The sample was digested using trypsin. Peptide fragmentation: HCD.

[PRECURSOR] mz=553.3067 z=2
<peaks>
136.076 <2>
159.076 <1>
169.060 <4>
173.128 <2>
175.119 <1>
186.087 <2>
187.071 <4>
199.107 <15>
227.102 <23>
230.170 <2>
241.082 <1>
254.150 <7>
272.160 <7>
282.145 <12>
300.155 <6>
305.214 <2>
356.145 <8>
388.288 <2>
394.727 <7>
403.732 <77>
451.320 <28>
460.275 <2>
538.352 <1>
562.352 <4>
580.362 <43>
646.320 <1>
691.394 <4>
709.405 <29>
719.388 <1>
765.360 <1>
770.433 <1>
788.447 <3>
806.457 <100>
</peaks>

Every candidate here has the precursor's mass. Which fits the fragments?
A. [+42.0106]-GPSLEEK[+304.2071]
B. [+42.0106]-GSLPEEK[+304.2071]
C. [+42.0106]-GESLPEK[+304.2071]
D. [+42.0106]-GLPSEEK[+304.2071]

Result: B, [+42.0106]-GSLPEEK[+304.2071]. Ion matches (b and y): 3 for A, 8 for B, 2 for C and 3 for D.

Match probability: 0.99
Peak identities:
159.076 a2+
169.060 b2-H2O+
187.071 b2+
199.107 internal PE-CO
227.102 internal PE
272.160 a3+
282.145 b3-H2O+
300.155 b3+
305.214 tag ion
356.145 internal PEE
394.727 y4-H2O++
403.732 y4++
451.320 y1+
460.275 y5++
562.352 y2-H2O+
580.362 y2+
691.394 y3-H2O+
709.405 y3+
788.447 y4-H2O+
806.457 y4+